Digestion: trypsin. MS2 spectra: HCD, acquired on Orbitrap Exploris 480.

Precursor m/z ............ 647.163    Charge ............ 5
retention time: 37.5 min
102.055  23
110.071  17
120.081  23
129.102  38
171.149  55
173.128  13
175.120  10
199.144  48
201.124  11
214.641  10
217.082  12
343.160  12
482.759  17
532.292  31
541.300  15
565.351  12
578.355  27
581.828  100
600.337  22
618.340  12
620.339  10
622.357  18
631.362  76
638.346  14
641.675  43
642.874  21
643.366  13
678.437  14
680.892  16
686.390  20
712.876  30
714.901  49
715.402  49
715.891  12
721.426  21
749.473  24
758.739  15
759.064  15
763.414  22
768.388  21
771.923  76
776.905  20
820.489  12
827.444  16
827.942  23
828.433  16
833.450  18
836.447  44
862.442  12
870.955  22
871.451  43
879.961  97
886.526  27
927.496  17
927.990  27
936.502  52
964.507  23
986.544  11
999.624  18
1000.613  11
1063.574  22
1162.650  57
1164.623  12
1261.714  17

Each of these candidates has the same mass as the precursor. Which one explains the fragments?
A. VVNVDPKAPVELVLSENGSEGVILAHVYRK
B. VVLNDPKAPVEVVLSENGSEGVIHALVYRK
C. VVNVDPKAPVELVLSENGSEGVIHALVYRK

The answer is B. Per candidate, the matched b and y ions number 16 for A, 22 for B and 19 for C.

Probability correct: 98%
Annotated peaks:
102.055 imm. E
110.071 imm. H
129.102 y1-H2O
171.149 a2
173.128 int. LS-CO
199.144 b2
201.124 int. LS
217.082 int. SE
343.160 int. LND
541.300 b5
565.351 y4
578.355 y10++
581.828 b11++
620.339 b6-H2O
622.357 b12-H2O++
631.362 b12++
638.346 b6
642.874 y11++
678.437 y5
680.892 b13++
686.390 y12++
714.901 y13++
715.402 y13++ isotope
749.473 y6
763.414 y14-NH3++
771.923 y14++
827.444 y15-H2O++
827.942 y15-NH3++
828.433 b24+++
836.447 y15++
870.955 y16-H2O++
871.451 y16-NH3++
879.961 y16++
886.526 y7
927.496 y17-H2O++
927.990 y17-NH3++
936.502 y17++
999.624 y8
1162.650 b11
1164.623 b23-H2O++
1261.714 b12